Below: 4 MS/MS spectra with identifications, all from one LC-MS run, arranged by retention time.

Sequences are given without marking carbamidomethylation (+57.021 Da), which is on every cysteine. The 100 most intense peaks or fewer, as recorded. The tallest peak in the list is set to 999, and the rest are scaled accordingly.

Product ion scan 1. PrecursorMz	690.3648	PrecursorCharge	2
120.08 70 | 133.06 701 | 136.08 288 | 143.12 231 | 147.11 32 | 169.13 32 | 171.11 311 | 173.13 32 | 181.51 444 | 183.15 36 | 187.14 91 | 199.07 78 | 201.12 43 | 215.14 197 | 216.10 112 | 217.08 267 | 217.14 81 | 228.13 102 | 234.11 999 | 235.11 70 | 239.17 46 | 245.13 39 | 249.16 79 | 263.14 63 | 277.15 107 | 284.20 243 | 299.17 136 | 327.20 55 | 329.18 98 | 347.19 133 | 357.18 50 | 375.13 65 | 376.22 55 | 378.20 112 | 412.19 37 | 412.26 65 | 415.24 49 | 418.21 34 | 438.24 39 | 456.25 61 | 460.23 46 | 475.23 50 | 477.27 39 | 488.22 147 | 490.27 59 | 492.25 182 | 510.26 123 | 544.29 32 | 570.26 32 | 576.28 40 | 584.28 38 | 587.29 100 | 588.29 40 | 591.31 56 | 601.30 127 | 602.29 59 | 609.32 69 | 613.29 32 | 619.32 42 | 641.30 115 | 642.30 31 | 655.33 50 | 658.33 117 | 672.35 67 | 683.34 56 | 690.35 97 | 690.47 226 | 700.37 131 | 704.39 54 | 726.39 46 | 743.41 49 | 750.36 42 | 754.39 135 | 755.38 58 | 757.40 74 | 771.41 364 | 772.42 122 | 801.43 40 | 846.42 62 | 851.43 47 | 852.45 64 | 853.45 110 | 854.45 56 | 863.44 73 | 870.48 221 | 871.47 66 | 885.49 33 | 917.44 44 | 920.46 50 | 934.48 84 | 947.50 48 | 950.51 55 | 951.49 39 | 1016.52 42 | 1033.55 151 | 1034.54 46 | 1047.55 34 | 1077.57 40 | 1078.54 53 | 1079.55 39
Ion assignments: 133.06 [y1+]; 234.11 [y2+]; 347.19 [y3+]; 510.26 [y4+]; 609.32 [y5+]; 171.11 [b2+]; 284.20 [b3+]; 415.24 [b4+]; 544.29 [b5+]; 658.33 [b6+]; 771.41 [b7+]; 870.48 [b8+]; 1033.55 [b9+]; 216.10 [y2-H2O+]; 217.08 [y2-NH3+]; 329.18 [y3-H2O+]; 492.25 [y4-H2O+]; 591.31 [y5-H2O+]; 704.39 [y6-H2O+]; 947.50 [y8-H2O+]; 1078.54 [y9-H2O+]; 641.30 [b6-NH3+]; 754.39 [b7-NH3+]; 852.45 [b8-H2O+]; 853.45 [b8-NH3+]; 1016.52 [b9-NH3+]; 143.12 [a2+]; 743.41 [a7+]; 187.14 [int LT-CO]; 215.14 [int LT]; 217.14 [int LM-CO]; 228.13 [int NI]; 245.13 [int LM]; 249.16 [int YL-CO]; 263.14 [int VY]; 277.15 [int YL]; 327.20 [int NIV]; 357.18 [int ENI]; 375.13 [int MEN]; 376.22 [int IVY]; 378.20 [int YLT]; 456.25 [int ENIV]; 477.27 [int VYLT]; 488.22 [int LMEN]; 490.27 [int NIVY]; 136.08 [imm. Y]; 235.11 [y2+ 13C]; 642.30 [b6-NH3+ 13C]; 772.42 [b7+ 13C]; 1034.54 [b9+ 13C]; 1079.55 [y9-H2O+ 13C]
ID: AVLMENIVYLTN
Match confidence: 0.99
Modified residues: none | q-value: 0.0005 | Source protein: Leucine--tRNA ligase, cytoplasmic (LARS1, Q9P2J5) | Termini: one end was not made by the enzyme

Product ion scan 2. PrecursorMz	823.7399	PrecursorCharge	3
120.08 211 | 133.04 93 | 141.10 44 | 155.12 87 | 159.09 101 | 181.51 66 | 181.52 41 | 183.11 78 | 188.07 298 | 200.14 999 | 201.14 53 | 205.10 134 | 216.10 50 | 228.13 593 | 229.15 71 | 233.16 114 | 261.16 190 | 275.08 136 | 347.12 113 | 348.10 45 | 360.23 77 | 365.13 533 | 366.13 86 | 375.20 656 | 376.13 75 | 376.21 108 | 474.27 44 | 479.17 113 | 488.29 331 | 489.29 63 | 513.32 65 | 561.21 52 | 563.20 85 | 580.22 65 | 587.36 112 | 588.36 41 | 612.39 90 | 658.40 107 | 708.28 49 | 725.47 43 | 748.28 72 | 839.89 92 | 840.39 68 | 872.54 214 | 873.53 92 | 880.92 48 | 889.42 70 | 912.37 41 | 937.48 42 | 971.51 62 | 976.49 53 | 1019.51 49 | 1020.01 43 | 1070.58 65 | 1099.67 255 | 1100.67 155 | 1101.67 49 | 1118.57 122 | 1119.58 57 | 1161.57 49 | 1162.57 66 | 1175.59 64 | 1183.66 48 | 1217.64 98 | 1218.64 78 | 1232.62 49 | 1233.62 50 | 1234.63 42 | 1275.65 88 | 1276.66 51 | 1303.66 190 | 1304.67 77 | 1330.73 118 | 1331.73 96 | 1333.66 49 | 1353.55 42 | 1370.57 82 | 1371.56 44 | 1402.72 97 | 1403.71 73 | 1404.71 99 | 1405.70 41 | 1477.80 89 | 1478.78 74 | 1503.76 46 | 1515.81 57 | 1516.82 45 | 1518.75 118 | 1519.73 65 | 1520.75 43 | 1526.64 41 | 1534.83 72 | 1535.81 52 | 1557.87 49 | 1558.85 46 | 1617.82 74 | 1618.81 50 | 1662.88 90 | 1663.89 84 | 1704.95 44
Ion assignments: 205.10 [y1+]; 365.13 [y2+]; 479.17 [y3+]; 580.22 [y4+]; 708.28 [y5+]; 912.37 [y7+]; 1370.57 [y11+]; 1526.64 [y12+]; 228.13 [b2+]; 375.20 [b3+]; 488.29 [b4+]; 587.36 [b5+]; 658.40 [b6+]; 1099.67 [b10+]; 347.12 [y2-H2O+]; 563.20 [y4-NH3+]; 748.28 [y6-NH3+]; 1353.55 [y11-NH3+]; 200.14 [a2+]; 216.10 [int TN]; 233.16 [int IF-CO]; 261.16 [int IF]; 275.08 [int NC]; 360.23 [int FLV]; 376.13 [int TNC]; 120.08 [imm. F]; 133.04 [imm. C(cam)]; 159.09 [imm. W]; 201.14 [a2+ 13C]; 366.13 [y2+ 13C]; 376.21 [b3+ 13C]; 489.29 [b4+ 13C]; 588.36 [b5+ 13C]; 1100.67 [b10+ 13C]; 1101.67 [b10+ 13C2]; 1371.56 [y11+ 13C]
ID: NIFLVAATLRPETMFGQTNCW
Match confidence: 0.99
Modified residues: only the fixed ones | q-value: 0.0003 | Source protein: Leucine--tRNA ligase, cytoplasmic (LARS1, Q9P2J5) | Termini: one end was not made by the enzyme

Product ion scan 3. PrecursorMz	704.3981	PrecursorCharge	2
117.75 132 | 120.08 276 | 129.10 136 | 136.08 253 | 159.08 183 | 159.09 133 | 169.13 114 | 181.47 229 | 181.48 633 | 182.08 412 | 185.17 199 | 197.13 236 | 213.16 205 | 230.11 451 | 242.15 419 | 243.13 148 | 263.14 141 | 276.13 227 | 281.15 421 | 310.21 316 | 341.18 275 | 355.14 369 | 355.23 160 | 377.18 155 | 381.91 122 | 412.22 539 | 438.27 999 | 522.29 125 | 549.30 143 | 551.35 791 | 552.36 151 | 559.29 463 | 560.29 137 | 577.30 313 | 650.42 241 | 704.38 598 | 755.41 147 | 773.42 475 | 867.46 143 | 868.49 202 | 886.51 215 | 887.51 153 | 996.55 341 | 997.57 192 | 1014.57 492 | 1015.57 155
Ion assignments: 182.08 [y1+]; 281.15 [y2+]; 522.29 [y4+]; 159.08 [b2+]; 230.11 [b3+]; 377.18 [b4+]; 577.30 [b6+]; 773.42 [b8+]; 886.51 [b9+]; 1014.57 [b10+]; 263.14 [y2-H2O+]; 559.29 [b6-H2O+]; 755.41 [b8-H2O+]; 868.49 [b9-H2O+]; 996.55 [b10-H2O+]; 549.30 [a6+]; 169.13 [int PV-CO]; 185.17 [int VI-CO]; 197.13 [int PV]; 213.16 [int VI]; 242.15 [int IQ]; 276.13 [int GAF]; 310.21 [int IPV]; 355.23 [int IQI]; 438.27 [int PVIQ]; 551.35 [int PVIQI]; 650.42 [int PVIQIV]; 120.08 [imm. F]; 136.08 [imm. Y]; 552.36 [int PVIQI 13C]; 560.29 [b6-H2O+ 13C]; 1015.57 [b10+ 13C]
ID: TGAFSIPVIQIVY
Match confidence: 0.99
Modified residues: none | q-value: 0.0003 | Source protein: ATP-dependent RNA helicase DDX1 (DDX1, Q92499) | Termini: one end was not made by the enzyme

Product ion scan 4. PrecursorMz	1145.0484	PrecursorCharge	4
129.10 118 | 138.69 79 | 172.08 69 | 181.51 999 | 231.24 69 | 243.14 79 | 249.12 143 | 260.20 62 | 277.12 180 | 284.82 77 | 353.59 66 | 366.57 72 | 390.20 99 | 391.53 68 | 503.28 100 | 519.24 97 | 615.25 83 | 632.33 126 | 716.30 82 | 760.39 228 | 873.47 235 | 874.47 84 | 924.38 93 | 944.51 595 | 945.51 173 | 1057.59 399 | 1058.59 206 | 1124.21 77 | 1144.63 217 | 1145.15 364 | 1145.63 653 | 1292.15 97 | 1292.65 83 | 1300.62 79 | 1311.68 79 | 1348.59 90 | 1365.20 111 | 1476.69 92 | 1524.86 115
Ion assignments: 260.20 [y2+]; 503.28 [y4+]; 632.33 [y5+]; 760.39 [y6+]; 873.47 [y7+]; 944.51 [y8+]; 1057.59 [y9+]; 1365.20 [y22++]; 277.12 [b2+]; 390.20 [b3+]; 519.24 [b4+]; 129.10 [y1-H2O+]; 243.14 [y4-H2O++]; 249.12 [a2+]; 874.47 [y7+ 13C]; 945.51 [y8+ 13C]; 1058.59 [y9+ 13C]
ID: EFLEPDSWETLDQQQFFTEEELKEYENIIALQENELK with an M+2 precursor
Match confidence: 0.90
Modified residues: none | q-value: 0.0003 | Source protein: Nucleobindin-2 (NUCB2, P80303)

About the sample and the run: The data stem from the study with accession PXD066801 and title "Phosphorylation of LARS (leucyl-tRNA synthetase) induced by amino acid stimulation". The specimen is from Homo sapiens. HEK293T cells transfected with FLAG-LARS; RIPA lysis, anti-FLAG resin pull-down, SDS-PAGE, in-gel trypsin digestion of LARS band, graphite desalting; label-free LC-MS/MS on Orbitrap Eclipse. Sample details: strain: HEK293T; material: cells; genotype: overexpression of FLAG-tagged LARS; extract: anti-FLAG affinity purification, in-gel digest of LARS band. Digestion of the proteins employed trypsin. The mass spectrometer was Orbitrap Eclipse.